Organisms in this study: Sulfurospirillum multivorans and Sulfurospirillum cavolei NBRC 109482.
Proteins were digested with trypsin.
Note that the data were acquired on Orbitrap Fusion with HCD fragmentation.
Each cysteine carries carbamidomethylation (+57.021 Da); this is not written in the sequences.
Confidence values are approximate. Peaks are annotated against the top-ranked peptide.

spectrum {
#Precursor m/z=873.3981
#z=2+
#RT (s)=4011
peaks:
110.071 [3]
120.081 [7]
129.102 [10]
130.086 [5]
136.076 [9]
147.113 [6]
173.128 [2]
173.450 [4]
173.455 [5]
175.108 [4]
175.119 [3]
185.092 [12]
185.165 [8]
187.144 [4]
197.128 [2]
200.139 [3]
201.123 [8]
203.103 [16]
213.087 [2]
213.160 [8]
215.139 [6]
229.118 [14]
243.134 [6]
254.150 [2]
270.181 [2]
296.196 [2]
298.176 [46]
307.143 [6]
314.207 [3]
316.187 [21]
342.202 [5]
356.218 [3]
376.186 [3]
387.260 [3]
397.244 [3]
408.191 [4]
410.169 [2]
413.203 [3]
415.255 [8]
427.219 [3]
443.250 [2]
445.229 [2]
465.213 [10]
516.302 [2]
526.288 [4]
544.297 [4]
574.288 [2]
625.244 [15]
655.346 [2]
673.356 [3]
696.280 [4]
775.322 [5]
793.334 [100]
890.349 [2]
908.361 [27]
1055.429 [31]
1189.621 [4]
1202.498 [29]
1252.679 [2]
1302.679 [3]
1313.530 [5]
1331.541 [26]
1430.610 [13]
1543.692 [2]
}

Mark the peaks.
imm(F) at 120.081; y1-H2O at 129.102; y1-NH3 at 130.086; y1 at 147.113; a2 at 175.108; b2-H2O at 185.092; internal IV-CO at 185.165; internal TI-CO at 187.144; internal TI-H2O at 197.128; internal VE-CO at 201.123; b2 at 203.103; internal DP at 213.087; internal IV at 213.160; internal TI at 215.139; internal VE at 229.118; internal TIV-H2O at 296.196; b3-H2O at 298.176; y2 at 307.143; internal TIV at 314.207; b3 at 316.187; internal IVE at 342.202; internal VEF at 376.186; a4 at 387.260; b4-H2O at 397.244; y3 at 408.191; internal FFD at 410.169; b4 at 415.255; internal TIVE at 443.250; y4 at 465.213; a5 at 516.302; b5-H2O at 526.288; b5 at 544.297; y5 at 625.244; b6-H2O at 673.356; y6 at 696.280; y7-H2O at 775.322; y7 at 793.334; y8-H2O at 890.349; y8 at 908.361; y9 at 1055.429; y10 at 1202.498; y11-H2O at 1313.530; y11 at 1331.541; y12 at 1430.610; y13 at 1543.692

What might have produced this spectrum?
{"TTIVEFFDPACGTCK": "99%"}

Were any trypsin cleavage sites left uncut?
Zero.

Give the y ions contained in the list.
y1, y2, y3, y4, y5, y6, y7, y8, y9, y10, y11, y12 and y13.